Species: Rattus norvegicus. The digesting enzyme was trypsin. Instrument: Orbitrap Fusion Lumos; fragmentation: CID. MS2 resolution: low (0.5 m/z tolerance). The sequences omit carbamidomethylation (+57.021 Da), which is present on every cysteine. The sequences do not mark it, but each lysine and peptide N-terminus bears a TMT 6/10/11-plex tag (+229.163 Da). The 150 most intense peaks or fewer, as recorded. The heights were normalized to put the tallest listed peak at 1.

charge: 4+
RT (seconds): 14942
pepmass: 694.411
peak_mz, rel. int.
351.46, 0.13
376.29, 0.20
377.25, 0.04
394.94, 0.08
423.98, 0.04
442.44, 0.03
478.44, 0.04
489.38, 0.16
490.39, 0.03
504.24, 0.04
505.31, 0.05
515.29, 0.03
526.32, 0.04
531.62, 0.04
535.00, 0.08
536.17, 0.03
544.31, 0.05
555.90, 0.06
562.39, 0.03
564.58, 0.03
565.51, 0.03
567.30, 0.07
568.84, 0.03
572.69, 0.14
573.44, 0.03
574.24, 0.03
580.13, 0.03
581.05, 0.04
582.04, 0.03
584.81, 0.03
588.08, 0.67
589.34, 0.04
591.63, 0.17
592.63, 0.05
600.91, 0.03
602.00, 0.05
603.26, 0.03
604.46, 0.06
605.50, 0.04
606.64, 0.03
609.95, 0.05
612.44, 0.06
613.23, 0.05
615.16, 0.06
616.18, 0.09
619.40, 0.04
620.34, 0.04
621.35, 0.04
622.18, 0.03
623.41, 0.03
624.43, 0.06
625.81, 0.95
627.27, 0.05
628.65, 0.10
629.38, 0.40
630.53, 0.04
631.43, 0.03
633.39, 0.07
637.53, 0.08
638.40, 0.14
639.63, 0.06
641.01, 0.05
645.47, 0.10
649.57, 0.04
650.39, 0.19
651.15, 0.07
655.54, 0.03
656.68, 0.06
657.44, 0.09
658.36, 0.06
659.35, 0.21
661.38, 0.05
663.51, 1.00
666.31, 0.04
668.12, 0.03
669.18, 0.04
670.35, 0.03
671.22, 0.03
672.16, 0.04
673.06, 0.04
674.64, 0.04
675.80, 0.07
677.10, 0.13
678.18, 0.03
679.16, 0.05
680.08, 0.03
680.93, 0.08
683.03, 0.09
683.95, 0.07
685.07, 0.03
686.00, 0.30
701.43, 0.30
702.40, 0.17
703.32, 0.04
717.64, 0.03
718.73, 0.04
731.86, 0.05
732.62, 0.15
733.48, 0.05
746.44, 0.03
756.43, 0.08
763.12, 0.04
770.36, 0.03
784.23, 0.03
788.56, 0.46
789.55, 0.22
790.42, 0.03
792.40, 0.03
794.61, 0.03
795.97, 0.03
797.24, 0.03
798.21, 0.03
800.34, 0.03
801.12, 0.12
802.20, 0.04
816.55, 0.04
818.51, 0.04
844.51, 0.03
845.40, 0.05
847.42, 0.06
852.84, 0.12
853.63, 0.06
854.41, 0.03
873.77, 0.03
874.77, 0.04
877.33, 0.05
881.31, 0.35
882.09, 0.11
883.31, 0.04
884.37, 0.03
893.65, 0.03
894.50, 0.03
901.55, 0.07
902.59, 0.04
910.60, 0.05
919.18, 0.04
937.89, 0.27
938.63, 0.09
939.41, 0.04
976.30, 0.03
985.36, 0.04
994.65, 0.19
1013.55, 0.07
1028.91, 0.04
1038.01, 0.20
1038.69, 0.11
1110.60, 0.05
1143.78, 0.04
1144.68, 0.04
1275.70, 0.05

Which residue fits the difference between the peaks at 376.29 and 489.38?
The interval measures 113.09 and matches leucine or isoleucine (L/I), residue mass 113.08.

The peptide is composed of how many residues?
Residues: 21.

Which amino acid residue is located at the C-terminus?
Lysine [K].

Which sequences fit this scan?
#1 SLLDCHIIPALLQGLLSPDLK	near certain, 99%

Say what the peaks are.
y1 at 376.29; y2 at 489.38; y3 at 604.46; y4 at 701.43; y4++ at 351.46; y5++ at 394.94; b5 at 818.51; b8++ at 591.63; b13++ at 852.84; b14++ at 881.31; b15++ at 937.89; b17++ at 1038.01; y5 or b12++ at 788.56; y1 isotope at 377.25; y2 isotope at 490.39; y4 isotope at 702.40

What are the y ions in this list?
y1, y2, y3, y4 and y5.